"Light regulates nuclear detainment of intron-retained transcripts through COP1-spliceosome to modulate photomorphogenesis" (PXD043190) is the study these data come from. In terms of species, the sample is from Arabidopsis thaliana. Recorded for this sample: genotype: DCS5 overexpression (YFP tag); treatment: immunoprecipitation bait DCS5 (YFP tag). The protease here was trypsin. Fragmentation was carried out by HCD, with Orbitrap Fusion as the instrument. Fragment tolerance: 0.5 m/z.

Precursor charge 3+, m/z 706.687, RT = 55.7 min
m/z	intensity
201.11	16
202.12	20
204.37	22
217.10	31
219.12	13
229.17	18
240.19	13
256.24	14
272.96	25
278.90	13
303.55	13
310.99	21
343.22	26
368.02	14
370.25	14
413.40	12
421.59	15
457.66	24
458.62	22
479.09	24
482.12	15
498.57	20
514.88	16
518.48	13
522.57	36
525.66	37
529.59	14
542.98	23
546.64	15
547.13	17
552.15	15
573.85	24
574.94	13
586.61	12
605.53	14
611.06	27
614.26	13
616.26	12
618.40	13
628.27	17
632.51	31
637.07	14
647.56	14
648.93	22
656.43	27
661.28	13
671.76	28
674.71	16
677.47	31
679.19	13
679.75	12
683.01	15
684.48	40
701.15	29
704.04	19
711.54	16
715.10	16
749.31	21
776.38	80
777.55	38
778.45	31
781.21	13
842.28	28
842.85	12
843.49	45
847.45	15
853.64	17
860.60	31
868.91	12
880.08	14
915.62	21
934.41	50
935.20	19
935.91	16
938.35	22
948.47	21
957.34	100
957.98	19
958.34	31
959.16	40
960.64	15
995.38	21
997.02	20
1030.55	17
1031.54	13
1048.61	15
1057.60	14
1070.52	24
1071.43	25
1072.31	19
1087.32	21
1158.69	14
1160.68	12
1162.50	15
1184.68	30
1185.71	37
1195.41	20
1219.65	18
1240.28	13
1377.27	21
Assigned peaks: 677.47 y6, 776.38 y7, 847.45 y8, 934.41 y9, 1048.61 y10, 860.60 y17²⁺, 656.43 b6, 957.34 b9, 1070.52 b10, 1184.68 b11, 671.76 b13²⁺, 957.98 b18²⁺, 777.55 y7+i
Putative IDs: {"LREGSIGEDLNSAVMENVGK": 0.99}
Mods: none
Calculated mass: 2117.0423 Da
Intensity explained: 23%
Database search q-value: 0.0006
Neutral mass: 2117.039 Da